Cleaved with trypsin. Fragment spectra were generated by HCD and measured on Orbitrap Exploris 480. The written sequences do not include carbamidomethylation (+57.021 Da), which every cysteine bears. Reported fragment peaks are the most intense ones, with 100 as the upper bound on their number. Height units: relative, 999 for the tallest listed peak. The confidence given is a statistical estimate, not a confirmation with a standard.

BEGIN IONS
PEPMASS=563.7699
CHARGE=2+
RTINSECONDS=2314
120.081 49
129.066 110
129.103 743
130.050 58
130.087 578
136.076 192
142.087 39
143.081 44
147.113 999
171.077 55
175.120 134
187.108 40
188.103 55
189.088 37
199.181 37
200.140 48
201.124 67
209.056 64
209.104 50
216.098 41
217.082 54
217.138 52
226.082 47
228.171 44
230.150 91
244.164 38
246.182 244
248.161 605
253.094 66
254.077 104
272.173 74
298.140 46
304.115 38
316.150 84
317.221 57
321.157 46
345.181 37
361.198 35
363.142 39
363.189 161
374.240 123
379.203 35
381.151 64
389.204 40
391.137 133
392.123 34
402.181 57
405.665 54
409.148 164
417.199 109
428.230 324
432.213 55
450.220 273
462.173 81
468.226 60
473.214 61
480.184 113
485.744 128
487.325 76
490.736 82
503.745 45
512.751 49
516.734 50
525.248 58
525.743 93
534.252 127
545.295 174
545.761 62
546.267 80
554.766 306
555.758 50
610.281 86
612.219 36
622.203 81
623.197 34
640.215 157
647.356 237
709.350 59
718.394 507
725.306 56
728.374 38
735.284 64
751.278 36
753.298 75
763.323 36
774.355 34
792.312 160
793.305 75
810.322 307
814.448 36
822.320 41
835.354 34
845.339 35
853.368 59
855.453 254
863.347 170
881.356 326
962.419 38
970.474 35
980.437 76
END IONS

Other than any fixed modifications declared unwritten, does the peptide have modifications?
Yes, acetylation on the N-terminus.

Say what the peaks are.
147.113 [y1 +K]; 246.182 [y2 +V]; 317.221 [y3 +A]; 374.240 [y4 +G]; 487.325 [y5 +L]; 244.164 [y5(2+)]; 647.356 [y6 +C]; 718.394 [y7 +A]; 855.453 [y8 +H]; 428.230 [y8(2+)]; 970.474 [y9 +D]; 485.744 [y9(2+)]; 409.148 [b3 +[Acetyl]-NDH]; 480.184 [b4 +A]; 640.215 [b5 +C]; 753.298 [b6 +L]; 810.322 [b7 +G]; 405.665 [b7(2+)]; 881.356 [b8 +A]; 980.437 [b9 +V]; 129.103 [y1-18]; 130.087 [y1-17]; 228.171 [y2-18]; 254.077 [b2-18]; 391.137 [b3-18]; 392.123 [b3-17]; 462.173 [b4-18]; 622.203 [b5-18]; 735.284 [b6-18]; 792.312 [b7-18]; 863.347 [b8-18]; 962.419 [b9-18]; 129.066 [a1]; 381.151 [a3]; 612.219 [a5]; 725.306 [a6]; 853.368 [a8]; 554.766 [precursor-18(2+)]; 209.104 [internal-HA]; 253.094 [internal-DH]; 402.181 [internal-ACLG]

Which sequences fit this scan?
  [Acetyl]-NDHACLGAVK [probable, 85%]